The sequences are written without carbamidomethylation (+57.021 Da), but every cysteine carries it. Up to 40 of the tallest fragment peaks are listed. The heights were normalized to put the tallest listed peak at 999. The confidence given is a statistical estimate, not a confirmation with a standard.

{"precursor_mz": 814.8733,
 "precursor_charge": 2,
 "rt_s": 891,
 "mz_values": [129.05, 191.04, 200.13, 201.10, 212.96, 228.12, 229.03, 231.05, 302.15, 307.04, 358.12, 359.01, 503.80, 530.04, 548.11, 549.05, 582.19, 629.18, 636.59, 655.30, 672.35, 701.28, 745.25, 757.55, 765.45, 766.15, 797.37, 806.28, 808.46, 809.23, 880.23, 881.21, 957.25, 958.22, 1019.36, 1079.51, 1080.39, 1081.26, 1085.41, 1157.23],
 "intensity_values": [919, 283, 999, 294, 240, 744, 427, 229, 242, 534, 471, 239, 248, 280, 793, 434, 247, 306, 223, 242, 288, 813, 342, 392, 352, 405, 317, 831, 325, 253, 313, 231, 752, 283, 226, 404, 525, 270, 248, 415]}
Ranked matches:
1. NLGSGDKPDYFQCK - secure, 99%
PTMs: only the fixed ones; Monoisotopic mass: 1627.7301 Da; Explained intensity: 42%; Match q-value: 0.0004; Protein: Replication protein A 70 kDa DNA-binding subunit (RPA1, Q24492); Protein's organism: Drosophila melanogaster; Precursor neutral mass: 1627.732 Da; Order taken from the database: N1-L2, G3-S4, G5-D6, P8-D9, F11-Q12, C13-K14
Assigned peaks:
307.04  y(2)
582.19  y(4)
745.25  y(5)
957.25  y(7)
1085.41  y(8)
629.18  y(10)^2+
701.28  y(12)^2+
228.12  b(2)
672.35  b(7)
129.05  y(1)-H2O
655.30  b(7)-NH3
200.13  a(2)
1019.36  a(10)
958.22  y(7) isotope

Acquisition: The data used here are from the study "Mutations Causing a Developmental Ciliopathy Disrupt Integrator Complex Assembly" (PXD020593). Species in the dataset: Drosophila melanogaster and Homo sapiens. Sample details: strain: S2. The digest was prepared with trypsin. Acquired on Orbitrap Fusion. Fragments were measured at unit resolution, so match them within 0.5 m/z.